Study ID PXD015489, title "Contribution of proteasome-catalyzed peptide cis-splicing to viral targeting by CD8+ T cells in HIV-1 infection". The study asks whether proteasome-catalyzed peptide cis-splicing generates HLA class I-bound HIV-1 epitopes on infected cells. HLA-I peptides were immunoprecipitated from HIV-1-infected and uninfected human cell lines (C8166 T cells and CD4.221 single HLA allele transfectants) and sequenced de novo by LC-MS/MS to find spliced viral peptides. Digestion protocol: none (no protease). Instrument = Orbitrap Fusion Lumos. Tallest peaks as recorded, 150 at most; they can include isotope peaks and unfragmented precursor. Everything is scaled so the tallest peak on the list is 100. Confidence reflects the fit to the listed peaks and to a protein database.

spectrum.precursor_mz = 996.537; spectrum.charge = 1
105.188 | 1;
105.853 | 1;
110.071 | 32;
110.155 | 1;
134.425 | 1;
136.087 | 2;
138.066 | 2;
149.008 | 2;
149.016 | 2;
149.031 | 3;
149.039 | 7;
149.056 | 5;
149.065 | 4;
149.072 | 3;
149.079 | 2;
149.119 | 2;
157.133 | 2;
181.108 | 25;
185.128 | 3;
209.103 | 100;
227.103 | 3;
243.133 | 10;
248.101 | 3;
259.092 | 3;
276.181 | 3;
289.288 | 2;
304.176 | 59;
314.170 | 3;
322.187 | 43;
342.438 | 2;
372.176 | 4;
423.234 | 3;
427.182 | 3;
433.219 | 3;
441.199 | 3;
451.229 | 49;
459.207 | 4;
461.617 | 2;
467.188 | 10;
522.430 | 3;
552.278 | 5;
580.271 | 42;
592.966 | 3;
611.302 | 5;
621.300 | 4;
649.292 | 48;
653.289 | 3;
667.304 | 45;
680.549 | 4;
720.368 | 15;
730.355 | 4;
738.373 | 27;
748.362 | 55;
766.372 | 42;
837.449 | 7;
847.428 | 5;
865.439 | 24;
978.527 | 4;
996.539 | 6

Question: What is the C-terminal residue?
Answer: Residue: leucine or isoleucine (L/I).

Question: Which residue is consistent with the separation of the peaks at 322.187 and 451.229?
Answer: Gap of 129.042 observed, consistent with residue mass 129.043 for glutamate (E).

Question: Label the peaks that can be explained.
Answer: 110.07 (immonium H), 157.13 (internal-AI-CO), 181.11 (a2), 185.13 (internal-AI), 209.10 (b2), 243.13 (internal-IE), 259.09 (internal-EE), 314.17 (internal-AIE), 322.19 (b3), 372.18 (internal-IEE), 423.23 (a4), 433.22 (b4-H2O), 451.23 (b4), 459.21 (internal-IEES), 552.28 (a5), 580.27 (b5), 649.29 (b6-H2O), 667.30 (b6), 738.37 (a7), 748.36 (b7-H2O), 766.37 (b7), 837.45 (a8), 847.43 (b8-H2O), 865.44 (b8), 978.53 (precursor-H2O), 996.54 (precursor)

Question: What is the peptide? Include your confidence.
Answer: HAIEESVVL
Confidence: confident
Alternative assignments: none

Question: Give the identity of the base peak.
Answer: Peak at m/z 209.103, assigned b2: the first 2 residues (HA), charge 1+.